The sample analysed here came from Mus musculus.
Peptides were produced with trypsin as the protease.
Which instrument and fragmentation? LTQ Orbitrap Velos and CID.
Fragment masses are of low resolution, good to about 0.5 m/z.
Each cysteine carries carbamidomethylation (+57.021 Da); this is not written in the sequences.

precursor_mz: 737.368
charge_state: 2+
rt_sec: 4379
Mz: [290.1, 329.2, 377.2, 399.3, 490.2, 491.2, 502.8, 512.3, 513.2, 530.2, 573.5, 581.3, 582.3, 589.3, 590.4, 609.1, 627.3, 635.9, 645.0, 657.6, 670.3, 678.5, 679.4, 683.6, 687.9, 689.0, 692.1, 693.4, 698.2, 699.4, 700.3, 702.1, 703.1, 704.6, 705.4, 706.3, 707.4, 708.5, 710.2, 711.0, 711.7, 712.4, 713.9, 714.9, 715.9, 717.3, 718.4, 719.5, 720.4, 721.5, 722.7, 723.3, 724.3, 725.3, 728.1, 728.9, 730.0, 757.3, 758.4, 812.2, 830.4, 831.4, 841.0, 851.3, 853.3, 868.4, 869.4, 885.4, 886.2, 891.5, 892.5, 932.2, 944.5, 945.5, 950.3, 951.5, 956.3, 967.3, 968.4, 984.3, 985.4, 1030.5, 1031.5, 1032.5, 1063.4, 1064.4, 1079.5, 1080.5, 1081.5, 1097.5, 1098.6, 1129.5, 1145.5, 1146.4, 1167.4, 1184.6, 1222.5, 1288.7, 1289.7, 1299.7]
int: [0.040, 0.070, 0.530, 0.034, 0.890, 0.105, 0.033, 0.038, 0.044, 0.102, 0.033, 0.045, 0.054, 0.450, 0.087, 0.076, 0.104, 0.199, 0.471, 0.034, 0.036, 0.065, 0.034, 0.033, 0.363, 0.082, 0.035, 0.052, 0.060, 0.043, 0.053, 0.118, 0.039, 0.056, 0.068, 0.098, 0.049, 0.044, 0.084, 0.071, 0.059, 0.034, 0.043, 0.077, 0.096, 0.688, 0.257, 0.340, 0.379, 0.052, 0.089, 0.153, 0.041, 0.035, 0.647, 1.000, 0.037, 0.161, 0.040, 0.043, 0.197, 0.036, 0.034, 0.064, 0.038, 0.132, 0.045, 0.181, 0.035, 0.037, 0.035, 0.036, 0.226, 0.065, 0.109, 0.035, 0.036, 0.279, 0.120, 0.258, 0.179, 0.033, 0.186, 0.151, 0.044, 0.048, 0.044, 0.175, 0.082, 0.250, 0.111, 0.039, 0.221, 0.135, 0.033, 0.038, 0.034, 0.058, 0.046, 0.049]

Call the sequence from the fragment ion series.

For precursor m/z 737.368 and charge 2+: neutral mass 1472.721 Da.

y-ion series, C-terminus onward, starting at 19.018 (water plus a proton):
y2 290.1: +271.1 = a mass that would fit D + R
y3 377.2: +87.1 = S
y4 490.2: +113.0 = L/I
y5 589.3: +99.1 = V
y6 717.3: +128.0 = K/Q
y7 830.4: +113.1 = L/I
y8 944.5: +114.1 = N
y9 1031.5: +87.0 = S
y10 1145.5: +114.0 = N
y? 1288.7: +143.2 = a stretch of undetermined residues
What is left from the last y ion to MH+: 185.0 = a mass that would fit A + N, or G + K/Q

Reading the b ions from the N-terminus, with a proton (1.007) as the start:
b? 329.2: +328.2 = a stretch of undetermined residues
b? 530.2: +201.0 = a mass that would fit N + S
b? 757.3: +227.1 = a mass that would fit A + R, or K/Q + V, or L/I + N
b? 885.4: +128.1 = K/Q
b? 984.3: +98.9 = V
b? 1097.5: +113.2 = L/I
b? 1184.6: +87.1 = S
b? 1299.7: +115.1 = D
From: last b ion; to: whole peptide (MH+ - H2O); difference: 156.0 = R

Sequence with mass gaps: (185.0 Da)(143.2 Da)NSNL(K/Q)VLSDR. Any L could be I.

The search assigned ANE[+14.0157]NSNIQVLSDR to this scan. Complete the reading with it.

The gap of 185.0 is AN, calculated 185.080.
The gap of 143.2 is E[+14.0157], calculated 143.058.
Total: 1472.722 Da calculated, 1472.721 Da from the precursor.

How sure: 0.90
Ion assignments:
y2	290.1
b3	329.2
y3	377.2
y4	490.2
y4 13C	491.2
b5-NH3	513.2
b5	530.2
y5	589.3
y5 13C	590.4
y11-H2O²⁺	635.9
y11²⁺	645.0
y6-NH3	700.3
y12²⁺	702.1
y6	717.3
y6 13C	718.4
p-H2O²⁺	728.1
b7	757.3
b7 13C	758.4
y7	830.4
y7 13C	831.4
b8-NH3	868.4
b8-NH3 13C	869.4
b8	885.4
b8 13C	886.2
y8	944.5
y8 13C	945.5
b9	984.3
b9 13C	985.4
y9	1031.5
y9 13C	1032.5
b10-H2O	1079.5
b10-NH3	1080.5
b10-NH3 13C	1081.5
b10	1097.5
b10 13C	1098.6
y10	1145.5
y10 13C	1146.4
b11	1184.6
y11	1288.7
y11 13C	1289.7
b12	1299.7